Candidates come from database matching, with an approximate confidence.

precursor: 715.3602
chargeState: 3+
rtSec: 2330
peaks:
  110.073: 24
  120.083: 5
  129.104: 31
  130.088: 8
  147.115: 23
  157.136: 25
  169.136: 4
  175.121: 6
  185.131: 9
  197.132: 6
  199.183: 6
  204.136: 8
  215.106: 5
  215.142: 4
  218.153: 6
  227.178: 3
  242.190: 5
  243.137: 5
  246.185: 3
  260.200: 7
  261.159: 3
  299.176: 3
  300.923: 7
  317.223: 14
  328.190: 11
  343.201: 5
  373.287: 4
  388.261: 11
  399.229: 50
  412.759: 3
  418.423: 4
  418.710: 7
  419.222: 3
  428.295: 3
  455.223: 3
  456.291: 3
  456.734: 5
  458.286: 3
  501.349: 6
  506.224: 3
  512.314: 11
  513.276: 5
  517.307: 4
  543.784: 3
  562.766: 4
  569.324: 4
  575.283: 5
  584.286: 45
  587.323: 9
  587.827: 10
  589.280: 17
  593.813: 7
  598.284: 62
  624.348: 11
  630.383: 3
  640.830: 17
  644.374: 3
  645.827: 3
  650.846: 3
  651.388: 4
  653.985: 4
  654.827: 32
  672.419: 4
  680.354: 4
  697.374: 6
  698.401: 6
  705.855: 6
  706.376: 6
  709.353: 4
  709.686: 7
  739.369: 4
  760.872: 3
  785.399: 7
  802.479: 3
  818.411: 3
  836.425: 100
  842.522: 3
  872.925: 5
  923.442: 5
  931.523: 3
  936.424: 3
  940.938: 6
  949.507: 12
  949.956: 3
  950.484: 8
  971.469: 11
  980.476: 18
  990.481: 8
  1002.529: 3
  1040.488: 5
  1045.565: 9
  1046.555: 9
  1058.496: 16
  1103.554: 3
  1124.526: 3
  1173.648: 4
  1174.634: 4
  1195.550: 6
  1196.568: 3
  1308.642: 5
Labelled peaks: 147.115: y1 +K; 246.185: y2 +V; 624.348: y6; 739.369: y7 +D; 836.425: y8 +P; 418.710: y8(2+); 949.507: y9 +L; 543.784: y10(2+) +H; 872.925: y17(2+); 923.442: y18(2+) +T; 980.476: y19(2+) +N; 653.985: y19(3+); 185.131: b2 +AI; 299.176: b3 +N; 785.399: b8; 971.469: b10 +GE; 1058.496: b11 +S; 1195.550: b12 +H; 598.284: b12(2+); 1308.642: b13 +L; 654.827: b13(2+); 760.872: b15(2+) +PD; 949.956: b19(2+); 129.104: y1-H2O; 130.088: y1-NH3; 818.411: y8-H2O; 1040.488: b11-H2O; 589.280: b12-H2O(2+); 645.827: b13-H2O(2+); 940.938: b19-H2O(2+); 990.481: b20-H2O(2+); 157.136: a2; 709.353: precursor-H2O(3+); 709.686: precursor-NH3(3+); 110.073: Imm-H; 120.083: Imm-F
Leading candidate: AINTGGRN(deam)GESHLPDGSFSVK [0.95]
PTMs: deamidation on N8
Calculated monoisotopic mass: 2143.0294 Da
Share of listed intensity explained: 53%
Cleavages seen: 12 of 20
Protein: Organic hydroperoxide resistance protein (RAK27_09545, A0AAW9K668)
Residues: 12-32
Order not fixed by the main ion series: A1-I2, G5-N8, G9-E10, G16-S19

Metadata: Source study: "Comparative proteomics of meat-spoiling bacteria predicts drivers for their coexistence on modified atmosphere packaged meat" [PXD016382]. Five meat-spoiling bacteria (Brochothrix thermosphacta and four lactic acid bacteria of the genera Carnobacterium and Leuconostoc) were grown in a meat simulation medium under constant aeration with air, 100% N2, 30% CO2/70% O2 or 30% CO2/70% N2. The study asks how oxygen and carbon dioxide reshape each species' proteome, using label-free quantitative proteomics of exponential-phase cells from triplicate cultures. Experimental condition: material: bacterial cells; medium: meat simulation medium; time: exponential growth phase. Enzyme used for proteolysis: trypsin. Peptides were fragmented with HCD and the spectra were recorded on Q Exactive HF-X.